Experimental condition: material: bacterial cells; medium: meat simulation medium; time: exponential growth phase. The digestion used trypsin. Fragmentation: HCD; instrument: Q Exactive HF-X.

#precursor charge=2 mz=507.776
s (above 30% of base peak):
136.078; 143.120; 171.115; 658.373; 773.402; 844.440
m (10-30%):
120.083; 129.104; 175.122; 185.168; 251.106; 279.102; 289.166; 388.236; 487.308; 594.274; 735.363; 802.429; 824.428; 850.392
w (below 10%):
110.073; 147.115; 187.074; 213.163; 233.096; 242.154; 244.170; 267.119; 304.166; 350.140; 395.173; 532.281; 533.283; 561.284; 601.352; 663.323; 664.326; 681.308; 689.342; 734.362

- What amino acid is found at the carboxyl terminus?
  R = arginine.

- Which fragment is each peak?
    175.122 y1 +R
  289.166 y2 +N
  388.236 y3 +V
  487.308 y4 +V
  601.352 y5 +N
  658.373 y6 +G
  773.402 y7 +D
  844.440 y8 +A
  171.115 b2 +GI
  242.154 b3 +A
  143.120 a2
  187.074 internal AD

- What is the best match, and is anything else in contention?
  GIADGNVVNR
Confidence: 99%
Probably mixed in: YDAMVEER [z=2] - b2 279.102, y2 304.166, b3 350.140, y4 532.281, y5 663.323, y6 734.362